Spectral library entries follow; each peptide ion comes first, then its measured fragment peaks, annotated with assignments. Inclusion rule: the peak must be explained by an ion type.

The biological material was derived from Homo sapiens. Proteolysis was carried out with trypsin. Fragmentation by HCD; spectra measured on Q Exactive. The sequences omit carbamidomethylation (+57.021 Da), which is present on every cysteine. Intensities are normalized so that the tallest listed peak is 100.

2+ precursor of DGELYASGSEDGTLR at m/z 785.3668
136.077   19 immonium Y
173.058   19 b2
175.121   18 y1
187.074   7 internal GE
235.110   5 internal YA
243.138   10 internal EL
249.162   10 internal LY-28
274.106   9 a3
277.160   7 internal LY
300.159   10 internal GEL
302.101   95 b3
387.194   5 a4
397.173   5 b4-18
415.187   29 b4
446.279   27 y4
561.304   9 y5
578.258   6 b5
690.348   6 y6
777.382   15 y7
834.405   43 y8
903.424   5 y9-18
921.439   82 y9
974.457   8 y10-18
992.477   100 y10
1155.546   68 y11
1268.630   20 y12
1397.664   5 y13
Conf.: 0.99